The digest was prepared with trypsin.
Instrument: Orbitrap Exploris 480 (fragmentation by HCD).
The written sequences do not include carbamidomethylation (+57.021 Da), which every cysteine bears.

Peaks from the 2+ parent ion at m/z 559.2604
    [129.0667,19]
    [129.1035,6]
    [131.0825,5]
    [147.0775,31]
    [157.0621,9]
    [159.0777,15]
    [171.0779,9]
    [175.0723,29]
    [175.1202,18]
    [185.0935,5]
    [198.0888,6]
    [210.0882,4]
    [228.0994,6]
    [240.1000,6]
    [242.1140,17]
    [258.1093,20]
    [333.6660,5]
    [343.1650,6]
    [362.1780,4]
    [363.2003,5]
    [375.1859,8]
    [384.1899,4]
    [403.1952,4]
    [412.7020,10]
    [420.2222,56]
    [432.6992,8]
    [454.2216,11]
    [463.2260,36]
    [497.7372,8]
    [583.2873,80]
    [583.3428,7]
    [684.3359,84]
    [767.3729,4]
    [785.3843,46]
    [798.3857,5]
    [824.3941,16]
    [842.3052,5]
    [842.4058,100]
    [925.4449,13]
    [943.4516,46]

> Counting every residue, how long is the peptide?
11 residues long.

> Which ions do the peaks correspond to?
175.1202 = y1 +R, 363.2003 = y3 +ST, 420.2222 = y4 +G, 583.2873 = y5 +Y, 684.3359 = y6 +T, 785.3843 = y7 +T, 842.4058 = y8 +G, 943.4516 = y9 +T, 175.0723 = b2 +SS, 403.1952 = y4-NH3, 333.6660 = y6-H2O++, 767.3729 = y7-H2O, 384.1899 = y7-H2O++, 824.3941 = y8-H2O, 412.7020 = y8-H2O++, 925.4449 = y9-H2O, 463.2260 = y9-H2O++, 157.0621 = b2-H2O, 258.1093 = b3-H2O, 147.0775 = a2, 131.0825 = int(TG-CO), 159.0777 = int(TG)

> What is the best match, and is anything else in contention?
SSTGTTYGSTR (0.99)